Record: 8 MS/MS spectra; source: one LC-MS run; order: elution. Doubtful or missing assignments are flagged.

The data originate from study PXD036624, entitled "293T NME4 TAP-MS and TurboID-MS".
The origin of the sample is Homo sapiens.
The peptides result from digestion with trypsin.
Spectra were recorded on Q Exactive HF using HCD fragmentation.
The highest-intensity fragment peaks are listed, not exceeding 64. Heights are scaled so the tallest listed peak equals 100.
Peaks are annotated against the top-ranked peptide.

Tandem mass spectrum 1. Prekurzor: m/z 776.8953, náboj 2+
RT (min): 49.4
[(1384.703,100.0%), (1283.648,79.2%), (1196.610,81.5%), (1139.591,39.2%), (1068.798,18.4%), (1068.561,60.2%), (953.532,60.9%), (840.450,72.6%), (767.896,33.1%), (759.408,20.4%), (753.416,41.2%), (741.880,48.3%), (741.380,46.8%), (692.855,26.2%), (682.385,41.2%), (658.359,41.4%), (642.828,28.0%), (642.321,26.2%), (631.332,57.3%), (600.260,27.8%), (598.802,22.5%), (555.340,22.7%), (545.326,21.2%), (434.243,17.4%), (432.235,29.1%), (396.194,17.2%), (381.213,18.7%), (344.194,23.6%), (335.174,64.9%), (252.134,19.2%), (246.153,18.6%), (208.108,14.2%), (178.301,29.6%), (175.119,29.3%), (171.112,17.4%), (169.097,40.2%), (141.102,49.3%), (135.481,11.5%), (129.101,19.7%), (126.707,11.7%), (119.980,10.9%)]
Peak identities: 175.119 y1, 246.153 y2, 432.235 y3, 545.326 y4, 682.385 y5, 753.416 y6, 840.450 y7, 953.532 y8, 1068.561 y9, 1139.591 y10, 1196.610 y11, 598.802 y11++, 1283.648 y12, 642.321 y12++, 1384.703 y13, 692.855 y13++, 741.380 y14++, 169.097 b2, 600.260 b7, 252.134 b3-H2O, 396.194 b5-H2O, 141.102 a2, 767.896 parent-H2O++, 642.828 y12++ M+1, 741.880 y14++ M+1
Top candidate: APTSGADLSAHLWAR (prob. 0.99)
Calculated monoisotopic mass: 1551.7794 Da | Backbone bonds with an ion: 14 of 14 | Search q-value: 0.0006

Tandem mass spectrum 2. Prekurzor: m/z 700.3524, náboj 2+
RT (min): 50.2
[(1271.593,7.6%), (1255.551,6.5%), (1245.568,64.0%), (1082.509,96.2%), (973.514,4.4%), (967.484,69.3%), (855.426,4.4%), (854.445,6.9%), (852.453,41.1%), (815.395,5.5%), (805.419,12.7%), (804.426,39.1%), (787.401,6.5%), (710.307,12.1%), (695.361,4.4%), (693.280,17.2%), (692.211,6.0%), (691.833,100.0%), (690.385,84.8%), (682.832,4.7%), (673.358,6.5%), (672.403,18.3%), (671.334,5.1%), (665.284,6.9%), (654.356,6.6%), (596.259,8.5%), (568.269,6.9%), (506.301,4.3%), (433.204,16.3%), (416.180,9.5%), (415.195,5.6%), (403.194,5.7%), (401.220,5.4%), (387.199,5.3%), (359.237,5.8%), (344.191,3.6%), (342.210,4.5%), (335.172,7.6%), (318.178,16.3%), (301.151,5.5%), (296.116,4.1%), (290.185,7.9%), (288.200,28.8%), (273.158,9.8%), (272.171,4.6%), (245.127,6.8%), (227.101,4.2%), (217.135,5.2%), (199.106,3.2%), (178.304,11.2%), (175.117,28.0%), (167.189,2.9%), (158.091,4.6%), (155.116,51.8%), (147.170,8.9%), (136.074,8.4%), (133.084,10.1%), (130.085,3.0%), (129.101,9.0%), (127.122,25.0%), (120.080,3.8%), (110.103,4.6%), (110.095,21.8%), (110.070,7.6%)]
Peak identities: 175.117 y1, 288.200 y2, 359.237 y3, 506.301 y4, 690.385 y6, 804.426 y7, 967.484 y8, 1082.509 y9, 1245.568 y10, 155.116 b1, 318.178 b2, 433.204 b3, 596.259 b4, 710.307 b5, 158.091 y1-NH3, 342.210 y3-NH3, 673.358 y6-NH3, 787.401 y7-NH3, 301.151 b2-NH3, 415.195 b3-H2O, 416.180 b3-NH3, 693.280 b5-NH3, 127.122 a1, 290.185 a2, 568.269 a4, 691.833 parent-NH3++, 403.194 internal PSFA, 120.080 Imm-F, 136.074 Imm-Y
Top candidate: (+26)-KYDYNPSFAIR (prob. 0.90)
Calculated monoisotopic mass: 1398.6932 Da | Backbone bonds with an ion: 9 of 10 | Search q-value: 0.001

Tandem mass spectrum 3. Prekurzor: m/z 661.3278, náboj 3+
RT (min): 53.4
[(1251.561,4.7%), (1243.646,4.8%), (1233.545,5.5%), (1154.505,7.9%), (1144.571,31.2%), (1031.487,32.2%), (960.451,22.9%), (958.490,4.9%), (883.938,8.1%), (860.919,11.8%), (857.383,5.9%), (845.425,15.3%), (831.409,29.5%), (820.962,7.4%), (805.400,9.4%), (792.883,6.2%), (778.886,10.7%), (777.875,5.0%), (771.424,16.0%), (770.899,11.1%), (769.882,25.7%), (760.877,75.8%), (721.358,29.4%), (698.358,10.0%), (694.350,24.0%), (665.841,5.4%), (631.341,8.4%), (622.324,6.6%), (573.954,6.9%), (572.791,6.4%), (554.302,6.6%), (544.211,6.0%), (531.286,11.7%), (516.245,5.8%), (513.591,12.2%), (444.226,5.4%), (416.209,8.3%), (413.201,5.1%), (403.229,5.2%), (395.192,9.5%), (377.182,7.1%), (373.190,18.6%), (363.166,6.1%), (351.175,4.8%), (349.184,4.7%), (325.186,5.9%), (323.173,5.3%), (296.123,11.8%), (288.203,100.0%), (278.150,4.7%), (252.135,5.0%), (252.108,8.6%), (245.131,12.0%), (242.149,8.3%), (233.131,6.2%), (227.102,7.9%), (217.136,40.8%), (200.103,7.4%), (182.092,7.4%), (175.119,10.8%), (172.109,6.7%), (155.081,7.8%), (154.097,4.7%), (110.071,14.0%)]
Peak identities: 175.119 y1, 288.203 y2, 403.229 y3, 531.286 y4, 694.350 y5, 831.409 y6, 416.209 y6++, 960.451 y7, 1031.487 y8, 516.245 y8++, 1144.571 y9, 572.791 y9++, 1243.646 y10, 622.324 y10++, 665.841 y11++, 721.358 y12++, 769.882 y13++, 805.400 y14++, 245.131 b2, 373.190 b3, 444.226 b4, 760.877 y13-H2O++, 860.919 y15-NH3++, 217.136 a2, 172.109 internal QA-CO, 200.103 internal QA, 242.149 internal LQ, 296.123 internal PE(-h2o)S, 395.192 internal PE(-h2o)SV, 544.211 internal HYQD, 110.071 Imm-H
Top candidate: MLQAPE(-h2o)SVLAEHYQDLR (prob. 0.75); MLQAPES(-h2o)VLAEHYQDLR (prob. 0.10)
The peaks do not settle the modification site.

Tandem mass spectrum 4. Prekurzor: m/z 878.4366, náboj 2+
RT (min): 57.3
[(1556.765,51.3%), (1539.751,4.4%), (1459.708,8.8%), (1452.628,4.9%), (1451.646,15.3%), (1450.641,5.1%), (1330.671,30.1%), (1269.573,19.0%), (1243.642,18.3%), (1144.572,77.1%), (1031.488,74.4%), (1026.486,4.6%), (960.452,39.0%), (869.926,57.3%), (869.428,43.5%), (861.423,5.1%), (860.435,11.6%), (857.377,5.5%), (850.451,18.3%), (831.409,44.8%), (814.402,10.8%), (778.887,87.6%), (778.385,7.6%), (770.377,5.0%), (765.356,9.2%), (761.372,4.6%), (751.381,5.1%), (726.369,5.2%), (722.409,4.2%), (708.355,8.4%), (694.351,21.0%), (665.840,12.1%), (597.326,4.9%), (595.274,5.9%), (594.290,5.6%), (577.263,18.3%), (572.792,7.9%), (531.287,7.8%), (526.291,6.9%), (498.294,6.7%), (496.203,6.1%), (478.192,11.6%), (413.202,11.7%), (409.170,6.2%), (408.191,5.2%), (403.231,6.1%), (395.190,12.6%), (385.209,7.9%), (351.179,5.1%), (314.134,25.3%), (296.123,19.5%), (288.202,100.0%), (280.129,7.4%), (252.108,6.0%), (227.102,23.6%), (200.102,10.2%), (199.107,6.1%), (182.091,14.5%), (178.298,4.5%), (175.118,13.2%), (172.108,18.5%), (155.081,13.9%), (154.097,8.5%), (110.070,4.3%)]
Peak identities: 175.118 y1, 288.202 y2, 403.231 y3, 531.287 y4, 694.351 y5, 831.409 y6, 960.452 y7, 1031.488 y8, 1144.572 y9, 572.792 y9++, 1243.642 y10, 1330.671 y11, 665.840 y11++, 1459.708 y12, 1556.765 y13, 778.887 y13++, 814.402 y14++, 200.102 b2, 1539.751 y13-NH3, 770.377 y13-NH3++, 182.091 b2-H2O, 280.129 b3-NH3, 408.191 b4-H2O, 409.170 b4-NH3, 496.203 b5-NH3, 594.290 b6-H2O, 595.274 b6-NH3, 708.355 b7-NH3, 1451.646 b13-NH3, 172.108 a2, 869.428 parent-H2O++, 869.926 parent-NH3++, 199.107 internal PE-CO, 227.102 internal PE, 296.123 internal PES-H2O, 314.134 internal PES, 413.202 internal PESV, 597.326 internal PESVLA, 110.070 Imm-H
Top candidate: QAPESVLAEHYQDLR (prob. 0.99)
Calculated monoisotopic mass: 1754.8588 Da | Backbone bonds with an ion: 14 of 14 | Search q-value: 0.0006

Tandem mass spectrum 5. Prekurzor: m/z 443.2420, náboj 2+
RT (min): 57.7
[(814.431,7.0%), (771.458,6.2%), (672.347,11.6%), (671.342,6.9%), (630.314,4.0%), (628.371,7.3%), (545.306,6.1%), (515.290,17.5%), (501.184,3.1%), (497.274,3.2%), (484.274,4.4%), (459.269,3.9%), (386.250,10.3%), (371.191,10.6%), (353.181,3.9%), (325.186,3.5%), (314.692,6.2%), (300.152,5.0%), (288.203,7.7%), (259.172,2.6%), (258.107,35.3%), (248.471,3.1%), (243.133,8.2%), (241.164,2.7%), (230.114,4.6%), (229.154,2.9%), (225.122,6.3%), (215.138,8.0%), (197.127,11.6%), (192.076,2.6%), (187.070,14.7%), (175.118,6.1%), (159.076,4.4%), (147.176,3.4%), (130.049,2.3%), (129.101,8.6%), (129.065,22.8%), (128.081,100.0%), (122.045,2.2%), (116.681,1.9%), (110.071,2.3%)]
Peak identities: 175.118 y1, 386.250 y3, 515.290 y4, 628.371 y5, 314.692 y5++, 258.107 b2, 371.191 b3, 353.181 b3-H2O, 230.114 a2
Top candidate: QELEKT(-h2o)R (prob. 0.85)
Calculated monoisotopic mass: 884.4716 Da | Backbone bonds with an ion: 4 of 6 | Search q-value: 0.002

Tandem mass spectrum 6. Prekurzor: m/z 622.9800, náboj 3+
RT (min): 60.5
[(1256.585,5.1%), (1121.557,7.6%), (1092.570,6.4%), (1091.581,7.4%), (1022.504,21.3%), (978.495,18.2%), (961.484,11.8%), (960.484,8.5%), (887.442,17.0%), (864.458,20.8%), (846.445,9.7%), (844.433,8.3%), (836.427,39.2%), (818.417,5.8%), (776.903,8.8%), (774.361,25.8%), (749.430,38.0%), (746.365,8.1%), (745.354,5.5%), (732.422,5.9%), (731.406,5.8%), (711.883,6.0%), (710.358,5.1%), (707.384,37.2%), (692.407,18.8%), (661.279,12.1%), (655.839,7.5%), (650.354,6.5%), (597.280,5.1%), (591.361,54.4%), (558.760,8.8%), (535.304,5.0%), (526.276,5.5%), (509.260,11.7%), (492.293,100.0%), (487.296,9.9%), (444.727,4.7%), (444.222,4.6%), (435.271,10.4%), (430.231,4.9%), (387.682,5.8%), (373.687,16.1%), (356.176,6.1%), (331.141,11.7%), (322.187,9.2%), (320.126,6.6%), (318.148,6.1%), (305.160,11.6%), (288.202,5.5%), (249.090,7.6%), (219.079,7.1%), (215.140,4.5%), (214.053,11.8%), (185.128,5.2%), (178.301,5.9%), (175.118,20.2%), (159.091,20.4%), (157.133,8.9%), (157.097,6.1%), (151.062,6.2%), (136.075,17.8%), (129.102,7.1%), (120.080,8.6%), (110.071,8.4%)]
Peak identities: 175.118 y1, 322.187 y2, 435.271 y3, 492.293 y4, 591.361 y5, 692.407 y6, 749.430 y7, 864.458 y8, 978.495 y9, 1091.581 y10, 249.090 b2, 320.126 b3, 661.279 b6, 331.141 b6++, 774.361 b7, 387.682 b7++, 887.442 b8, 444.222 b8++, 558.760 b10++, 305.160 y2-NH3, 846.445 y8-H2O, 960.484 y9-H2O, 961.484 y9-NH3, 597.280 b6-CH4SO, 710.358 b7-CH4SO, 1256.585 b12-H2O, 746.365 a7, 129.102 internal VG-CO, 157.097 internal VG, 219.079 internal M(ox)A, 110.071 Imm-H, 120.080 Imm-F, 444.727 b8++ M+1
Top candidate: TM(ox)AFHGLLNDGTVGIFR picked at isotope +2 (prob. 0.90)
Calculated monoisotopic mass: 1863.9302 Da | Backbone bonds with an ion: 13 of 16

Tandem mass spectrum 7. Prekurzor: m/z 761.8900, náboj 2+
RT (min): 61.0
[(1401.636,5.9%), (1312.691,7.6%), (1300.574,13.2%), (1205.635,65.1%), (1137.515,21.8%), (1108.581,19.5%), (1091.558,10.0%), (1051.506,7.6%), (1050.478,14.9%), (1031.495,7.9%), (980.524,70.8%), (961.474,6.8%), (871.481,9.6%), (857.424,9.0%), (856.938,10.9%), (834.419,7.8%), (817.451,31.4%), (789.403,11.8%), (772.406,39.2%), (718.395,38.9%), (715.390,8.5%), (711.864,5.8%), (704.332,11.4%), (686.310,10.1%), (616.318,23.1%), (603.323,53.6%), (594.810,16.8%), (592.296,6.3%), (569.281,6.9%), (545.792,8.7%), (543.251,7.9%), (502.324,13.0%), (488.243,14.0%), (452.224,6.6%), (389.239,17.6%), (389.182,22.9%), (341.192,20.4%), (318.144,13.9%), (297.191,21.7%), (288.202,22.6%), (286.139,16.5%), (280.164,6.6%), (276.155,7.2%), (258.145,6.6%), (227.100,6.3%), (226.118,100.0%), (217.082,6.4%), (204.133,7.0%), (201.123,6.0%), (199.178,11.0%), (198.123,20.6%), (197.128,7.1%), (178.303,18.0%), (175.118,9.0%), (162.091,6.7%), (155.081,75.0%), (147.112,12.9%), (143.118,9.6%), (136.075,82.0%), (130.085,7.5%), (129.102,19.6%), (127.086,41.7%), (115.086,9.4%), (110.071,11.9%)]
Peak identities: 147.112 y1, 276.155 y2, 389.239 y3, 502.324 y4, 718.395 y6, 980.524 y8, 1108.581 y9, 1205.635 y10, 603.323 y10++, 155.081 b2, 318.144 b3, 543.251 b5, 129.102 y1-H2O, 130.085 y1-NH3, 258.145 y2-H2O, 1091.558 y9-NH3, 545.792 y9-H2O++, 594.810 y10-NH3++, 127.086 a2, 198.123 internal PQ-CO, 217.082 internal SE, 226.118 internal PQ, 389.182 internal YPQ, 136.075 Imm-Y
Top candidate: (+26)-AGYPQYVSEILEK (prob. 0.85)
Calculated monoisotopic mass: 1521.7715 Da | Backbone bonds with an ion: 9 of 12 | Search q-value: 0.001

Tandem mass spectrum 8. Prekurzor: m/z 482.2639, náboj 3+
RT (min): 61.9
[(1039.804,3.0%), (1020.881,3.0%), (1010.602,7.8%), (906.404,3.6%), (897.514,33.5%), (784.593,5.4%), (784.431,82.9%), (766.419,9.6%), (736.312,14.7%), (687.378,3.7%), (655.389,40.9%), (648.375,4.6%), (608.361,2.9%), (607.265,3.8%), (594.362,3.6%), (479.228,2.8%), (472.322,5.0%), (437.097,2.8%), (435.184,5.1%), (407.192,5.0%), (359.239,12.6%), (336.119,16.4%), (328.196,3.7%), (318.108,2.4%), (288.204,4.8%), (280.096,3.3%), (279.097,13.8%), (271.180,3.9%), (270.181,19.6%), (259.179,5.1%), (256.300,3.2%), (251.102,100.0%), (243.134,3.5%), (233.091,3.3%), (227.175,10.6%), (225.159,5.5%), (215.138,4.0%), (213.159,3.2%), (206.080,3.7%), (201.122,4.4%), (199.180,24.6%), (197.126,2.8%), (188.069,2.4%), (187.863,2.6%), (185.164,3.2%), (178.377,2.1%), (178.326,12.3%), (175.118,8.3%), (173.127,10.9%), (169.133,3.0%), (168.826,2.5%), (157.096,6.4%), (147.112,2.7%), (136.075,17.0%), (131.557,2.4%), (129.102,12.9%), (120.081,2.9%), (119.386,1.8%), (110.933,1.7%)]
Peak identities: 175.118 y1, 288.204 y2, 359.239 y3, 472.322 y4, 655.389 y7, 328.196 y7++, 784.431 y8, 897.514 y9, 1010.602 y10, 279.097 b2, 336.119 b3, 435.184 b4, 271.180 y2-NH3, 766.419 y8-H2O, 318.108 b3-H2O, 251.102 a2, 407.192 a4, 129.102 internal GV-CO, 157.096 internal GV, 185.164 internal VL-CO, 199.180 internal LL-CO, 213.159 internal VL, 215.138 internal LE-CO, 227.175 internal LL, 243.134 internal LE, 270.181 internal GVL, 136.075 Imm-Y
Top candidate: DYGVLLEGS(-h2o)GLALR (prob. 0.85)
Calculated monoisotopic mass: 1443.7722 Da | Backbone bonds with an ion: 10 of 13 | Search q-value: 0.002